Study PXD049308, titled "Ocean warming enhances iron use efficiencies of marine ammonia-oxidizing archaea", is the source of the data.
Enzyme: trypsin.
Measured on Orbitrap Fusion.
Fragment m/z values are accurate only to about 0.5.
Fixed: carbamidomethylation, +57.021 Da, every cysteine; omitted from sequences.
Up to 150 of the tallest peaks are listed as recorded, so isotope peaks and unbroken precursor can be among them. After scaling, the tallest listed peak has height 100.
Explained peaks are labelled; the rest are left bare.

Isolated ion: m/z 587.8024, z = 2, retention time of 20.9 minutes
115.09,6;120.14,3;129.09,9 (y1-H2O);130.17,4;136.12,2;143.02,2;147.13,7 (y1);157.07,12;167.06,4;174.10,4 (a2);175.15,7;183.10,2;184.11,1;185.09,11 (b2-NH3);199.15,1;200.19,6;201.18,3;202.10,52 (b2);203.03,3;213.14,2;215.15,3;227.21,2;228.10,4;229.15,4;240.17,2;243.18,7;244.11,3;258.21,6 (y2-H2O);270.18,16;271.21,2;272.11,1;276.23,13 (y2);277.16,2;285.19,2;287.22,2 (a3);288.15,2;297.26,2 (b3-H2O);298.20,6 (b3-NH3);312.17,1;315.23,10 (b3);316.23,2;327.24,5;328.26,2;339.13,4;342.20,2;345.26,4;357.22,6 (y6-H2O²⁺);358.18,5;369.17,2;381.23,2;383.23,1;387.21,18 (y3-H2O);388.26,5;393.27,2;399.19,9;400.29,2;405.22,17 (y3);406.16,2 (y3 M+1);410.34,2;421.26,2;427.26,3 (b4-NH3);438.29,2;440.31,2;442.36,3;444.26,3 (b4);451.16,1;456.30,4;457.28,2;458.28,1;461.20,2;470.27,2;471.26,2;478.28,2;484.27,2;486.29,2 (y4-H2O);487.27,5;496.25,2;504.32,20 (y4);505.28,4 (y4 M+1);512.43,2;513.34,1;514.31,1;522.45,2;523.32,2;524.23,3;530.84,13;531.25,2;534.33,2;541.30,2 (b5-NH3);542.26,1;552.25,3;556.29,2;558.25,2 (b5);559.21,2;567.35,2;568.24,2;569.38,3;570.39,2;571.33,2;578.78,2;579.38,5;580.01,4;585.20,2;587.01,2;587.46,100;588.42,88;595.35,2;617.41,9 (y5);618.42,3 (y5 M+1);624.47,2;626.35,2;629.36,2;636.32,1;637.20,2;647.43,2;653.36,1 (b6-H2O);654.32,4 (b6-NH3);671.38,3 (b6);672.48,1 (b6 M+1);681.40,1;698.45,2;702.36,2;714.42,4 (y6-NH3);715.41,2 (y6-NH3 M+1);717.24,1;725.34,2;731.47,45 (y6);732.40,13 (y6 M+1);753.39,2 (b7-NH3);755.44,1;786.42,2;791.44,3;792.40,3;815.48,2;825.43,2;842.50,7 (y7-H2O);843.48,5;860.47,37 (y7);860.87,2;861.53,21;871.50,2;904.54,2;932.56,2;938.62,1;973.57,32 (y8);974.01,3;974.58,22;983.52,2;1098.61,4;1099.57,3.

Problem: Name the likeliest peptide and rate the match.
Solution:
  SNLENLVEEK | almost certain, 99%